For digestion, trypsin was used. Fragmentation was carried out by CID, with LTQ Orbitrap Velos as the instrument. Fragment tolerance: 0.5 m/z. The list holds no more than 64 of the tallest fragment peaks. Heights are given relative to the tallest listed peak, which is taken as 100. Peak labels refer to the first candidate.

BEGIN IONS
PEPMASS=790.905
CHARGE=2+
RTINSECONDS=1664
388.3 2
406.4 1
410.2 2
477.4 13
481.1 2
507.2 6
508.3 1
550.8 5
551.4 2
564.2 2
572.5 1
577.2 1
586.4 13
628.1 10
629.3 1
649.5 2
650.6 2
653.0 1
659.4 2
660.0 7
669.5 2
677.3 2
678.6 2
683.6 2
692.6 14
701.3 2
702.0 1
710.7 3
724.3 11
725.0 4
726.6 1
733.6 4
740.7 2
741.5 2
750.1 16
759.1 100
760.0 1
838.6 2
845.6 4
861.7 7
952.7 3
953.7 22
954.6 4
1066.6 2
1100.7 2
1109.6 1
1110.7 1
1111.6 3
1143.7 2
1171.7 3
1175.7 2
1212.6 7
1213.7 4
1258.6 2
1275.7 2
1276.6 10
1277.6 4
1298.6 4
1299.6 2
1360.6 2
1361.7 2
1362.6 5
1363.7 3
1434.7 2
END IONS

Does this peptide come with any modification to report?
Yes; an iTRAQ 8-plex tag on the N-terminus, an iTRAQ 8-plex tag on K2 and oxidation on M6.

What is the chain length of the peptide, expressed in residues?
It contains 8 residues.

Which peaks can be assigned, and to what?
410.2 y3 +M[Oxidation]ED, 628.1 y5 +FA, 1175.7 y7 +K[iTRAQ8plex]D, 838.6 b2 +[iTRAQ8plex]-TK[iTRAQ8plex], 953.7 b3 +D, 1100.7 b4 +F, 1171.7 b5 +A, 586.4 b5++, 724.3 b7++ +M[Oxidation]E, 954.6 b3 iso1

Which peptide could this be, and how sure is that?
  [iTRAQ8plex]-TK[iTRAQ8plex]DFAM[Oxidation]ED (0.99)

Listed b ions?
b2, b3, b4, b5 and b7.

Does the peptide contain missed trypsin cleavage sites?
Missed cleavage count: 1; located after K2.